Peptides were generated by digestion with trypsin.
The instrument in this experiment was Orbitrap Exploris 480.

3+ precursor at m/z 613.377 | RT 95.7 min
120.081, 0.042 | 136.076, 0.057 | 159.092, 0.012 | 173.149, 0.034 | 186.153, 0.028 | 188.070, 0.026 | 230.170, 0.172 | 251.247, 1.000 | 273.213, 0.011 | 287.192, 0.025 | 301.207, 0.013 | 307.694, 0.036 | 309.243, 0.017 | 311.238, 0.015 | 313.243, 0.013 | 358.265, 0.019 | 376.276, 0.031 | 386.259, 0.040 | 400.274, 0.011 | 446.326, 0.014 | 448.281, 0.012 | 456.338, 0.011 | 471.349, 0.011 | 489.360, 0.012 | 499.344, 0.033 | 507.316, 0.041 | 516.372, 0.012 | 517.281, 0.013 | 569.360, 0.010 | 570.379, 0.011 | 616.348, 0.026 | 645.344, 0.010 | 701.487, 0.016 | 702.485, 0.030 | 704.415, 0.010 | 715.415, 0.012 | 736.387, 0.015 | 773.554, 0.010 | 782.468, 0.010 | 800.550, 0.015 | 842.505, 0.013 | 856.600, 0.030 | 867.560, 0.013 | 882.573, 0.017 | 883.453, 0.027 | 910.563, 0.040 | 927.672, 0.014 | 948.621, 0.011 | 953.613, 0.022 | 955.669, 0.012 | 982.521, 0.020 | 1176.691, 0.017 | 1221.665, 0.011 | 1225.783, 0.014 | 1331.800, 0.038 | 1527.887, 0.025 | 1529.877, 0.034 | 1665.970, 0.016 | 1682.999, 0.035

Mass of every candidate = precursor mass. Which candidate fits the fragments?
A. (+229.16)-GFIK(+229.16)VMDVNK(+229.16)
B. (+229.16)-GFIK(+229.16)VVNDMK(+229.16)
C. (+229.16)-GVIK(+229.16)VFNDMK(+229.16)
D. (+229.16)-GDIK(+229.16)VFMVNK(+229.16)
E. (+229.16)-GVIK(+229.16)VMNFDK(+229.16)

C
A count of matched b and y ions gives 3 for A, 5 for B, 11 for C, 2 for D and 8 for E.

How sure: 99%
Ion assignments:
* 376.276 = y1 +K(+229.16)
* 507.316 = y2 +M
* 736.387 = y4 +ND
* 883.453 = y5 +F
* 982.521 = y6 +V
* 287.192 = b1 +(+229.16)-G
* 386.259 = b2 +V
* 499.344 = b3 +I
* 856.600 = b4 +K(+229.16)
* 955.669 = b5 +V
* 1331.800 = b8 +FND
* 358.265 = a2
* 471.349 = a3
* 927.672 = a5
* 120.081 = immonium F
* 230.170 = whole tag